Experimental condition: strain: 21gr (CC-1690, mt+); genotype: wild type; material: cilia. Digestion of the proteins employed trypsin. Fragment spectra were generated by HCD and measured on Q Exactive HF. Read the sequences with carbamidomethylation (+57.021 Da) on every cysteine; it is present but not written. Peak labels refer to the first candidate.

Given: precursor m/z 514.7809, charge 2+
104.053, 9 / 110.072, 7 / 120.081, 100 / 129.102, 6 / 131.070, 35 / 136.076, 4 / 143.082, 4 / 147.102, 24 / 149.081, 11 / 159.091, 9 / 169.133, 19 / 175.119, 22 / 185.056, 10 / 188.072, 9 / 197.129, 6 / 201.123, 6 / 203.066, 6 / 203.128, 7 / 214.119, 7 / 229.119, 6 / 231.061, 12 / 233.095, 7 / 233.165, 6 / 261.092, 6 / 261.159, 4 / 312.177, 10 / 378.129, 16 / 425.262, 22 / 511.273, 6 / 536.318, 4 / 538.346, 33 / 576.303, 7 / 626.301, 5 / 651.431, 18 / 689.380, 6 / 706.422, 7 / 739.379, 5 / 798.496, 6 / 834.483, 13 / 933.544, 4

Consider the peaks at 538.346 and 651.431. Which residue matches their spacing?
Gap: 113.085 | Match: leucine or isoleucine (L/I) | Residue mass: 113.084

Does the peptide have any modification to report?
No, none.

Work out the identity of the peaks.
175.119 (y1 +R) | 312.177 (y2 +H) | 425.262 (y3 +L) | 538.346 (y4 +L) | 651.431 (y5 +L) | 798.496 (y6 +F) | 231.061 (b2 +DD) | 378.129 (b3 +F) | 203.066 (a2) | 233.165 (internal-FL-CO) | 261.159 (internal-FL) | 110.072 (immonium H) | 120.081 (immonium F)

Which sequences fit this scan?
DDFLLLHR [99%]

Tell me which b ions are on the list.
b2 and b3.

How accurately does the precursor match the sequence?
With a calculated m/z of 514.7798, the error comes to +2.1 ppm.

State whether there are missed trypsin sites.
None present.